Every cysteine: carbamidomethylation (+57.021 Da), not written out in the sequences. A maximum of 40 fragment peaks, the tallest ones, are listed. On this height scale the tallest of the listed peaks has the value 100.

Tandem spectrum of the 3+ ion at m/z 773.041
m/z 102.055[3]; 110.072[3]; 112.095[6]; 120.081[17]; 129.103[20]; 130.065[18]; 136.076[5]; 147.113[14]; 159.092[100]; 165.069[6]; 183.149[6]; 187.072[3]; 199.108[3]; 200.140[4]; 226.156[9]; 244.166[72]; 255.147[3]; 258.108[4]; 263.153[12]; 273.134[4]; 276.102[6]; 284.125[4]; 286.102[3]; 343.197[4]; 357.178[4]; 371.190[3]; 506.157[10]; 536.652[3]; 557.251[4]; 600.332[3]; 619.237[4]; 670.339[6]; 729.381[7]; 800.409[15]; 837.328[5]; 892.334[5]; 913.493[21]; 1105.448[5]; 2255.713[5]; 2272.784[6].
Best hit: M(ox)QDDITDGVNWLIAEGIADPK
Confidence in the match: 0.99
Molecular formula: C100H157N25O36S
Intensity explained: 75%
Backbone bonds with an ion: 11 of 20
Order not fixed by the main ion series: M1-Q2, T6-G8, V9-N10, W11-L12, G16-D19
Labelled peaks:
* 147.113 = y(1)+
* 244.166 = y(2)+
* 600.332 = y(6)+
* 729.381 = y(7)+
* 800.409 = y(8)+
* 913.493 = y(9)+
* 276.102 = b(2)+
* 506.157 = b(4)+
* 619.237 = b(5)+
* 892.334 = b(8)+
* 1105.448 = b(10)+
* 129.103 = y(1)-H2O+
* 226.156 = y(2)-H2O+
* 263.153 = y(5)-H2O++
* 187.072 = EG internal
* 258.108 = AEG internal
* 284.125 = ADP internal
* 357.178 = GIAD internal
* 371.190 = IAEG internal
* 102.055 = immonium E
* 159.092 = immonium W

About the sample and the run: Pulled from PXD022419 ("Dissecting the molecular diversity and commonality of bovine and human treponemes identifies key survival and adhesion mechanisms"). Enzyme: trypsin. The experiment used Q Exactive as its mass spectrometer.